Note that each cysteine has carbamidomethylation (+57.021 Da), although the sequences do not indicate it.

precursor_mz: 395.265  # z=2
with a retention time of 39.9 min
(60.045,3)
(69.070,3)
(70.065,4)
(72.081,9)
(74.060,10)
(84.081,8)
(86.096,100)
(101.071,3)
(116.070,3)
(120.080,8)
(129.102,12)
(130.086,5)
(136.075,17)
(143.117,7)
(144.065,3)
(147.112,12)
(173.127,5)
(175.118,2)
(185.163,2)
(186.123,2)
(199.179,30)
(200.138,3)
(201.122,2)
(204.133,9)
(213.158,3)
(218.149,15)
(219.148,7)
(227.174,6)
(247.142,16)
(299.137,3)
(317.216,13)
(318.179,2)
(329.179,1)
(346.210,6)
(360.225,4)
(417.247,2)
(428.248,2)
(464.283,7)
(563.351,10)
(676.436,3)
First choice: IIVFVAK (99%)
Mods: none
Molecular formula: C40H68N8O8
Calculated monoisotopic mass: 788.5160 Da
Explained intensity: 79%
From protein: Helicase C-terminal domain-containing protein (PTTT1_LOCUS30320, A0A8J9SZ15)
Position in protein: 5-11
Order not fixed by the main ion series: none
Ion assignments: immonium V = 72.081 | immonium K-NH3 = 84.081 | immonium L/I = 86.096 | immonium F = 120.080 | y1-H2O = 129.102 | y1-NH3 = 130.086 | y1 = 147.112 | IV-CO internal = 185.163 | a2 = 199.179 | y2-H2O = 200.138 | y2-NH3 = 201.122 | IV internal = 213.158 | y2 = 218.149 | VF-CO internal = 219.148 | b2 = 227.174 | VF internal = 247.142 | y3 = 317.216 | FVA internal = 318.179 | VFV internal = 346.210 | IVF internal = 360.225 | VFVA internal = 417.247 | y4 = 464.283 | y5 = 563.351 | y6 = 676.436

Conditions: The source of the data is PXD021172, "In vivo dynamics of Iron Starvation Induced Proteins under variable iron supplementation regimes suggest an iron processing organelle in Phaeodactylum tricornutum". The sample derives from Phaeodactylum tricornutum. The sample: material: cells. Protease used: trypsin. Mass spectrometer used: Q Exactive Plus.